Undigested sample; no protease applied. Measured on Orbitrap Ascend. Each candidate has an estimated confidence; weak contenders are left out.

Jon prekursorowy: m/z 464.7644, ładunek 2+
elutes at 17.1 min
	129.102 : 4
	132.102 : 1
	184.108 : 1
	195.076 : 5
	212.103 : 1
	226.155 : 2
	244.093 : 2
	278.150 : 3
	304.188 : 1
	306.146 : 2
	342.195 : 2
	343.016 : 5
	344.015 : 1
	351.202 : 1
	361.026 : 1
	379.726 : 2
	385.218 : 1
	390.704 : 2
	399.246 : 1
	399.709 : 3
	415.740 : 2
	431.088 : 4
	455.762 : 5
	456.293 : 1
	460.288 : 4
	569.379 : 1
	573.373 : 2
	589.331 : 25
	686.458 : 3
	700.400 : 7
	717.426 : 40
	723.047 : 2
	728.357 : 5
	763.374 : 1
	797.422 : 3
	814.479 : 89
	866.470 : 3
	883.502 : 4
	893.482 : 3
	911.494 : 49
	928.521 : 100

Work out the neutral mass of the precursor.
It is 927.514 Da, since (m/z − 1.00728) × 2 gives that value.

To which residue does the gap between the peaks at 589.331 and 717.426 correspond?
Subtraction gives 128.095, which matches the residue mass of lysine (K) (128.095).

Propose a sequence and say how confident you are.
NPKERTAL (prob. 99%)

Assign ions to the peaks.
* 132.102 = y1
* 184.108 = a2
* 195.076 = b2-NH3
* 212.103 = b2
* 226.155 = int. PK
* 304.188 = y3
* 390.704 = b7-NH3^2
* 455.762 = p-H2O^2
* 460.288 = y4
* 589.331 = y5
* 700.400 = y6-NH3
* 717.426 = y6
* 797.422 = b7
* 814.479 = y7
* 928.521 = p

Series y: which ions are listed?
y1, y3, y4, y5, y6 and y7.

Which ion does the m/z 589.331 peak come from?
The m/z 589.331 peak is y5, meaning the last 5 residues (ERTAL), charge 1+.

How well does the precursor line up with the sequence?
The m/z calculates to 464.7642, so the error is +0.5 ppm.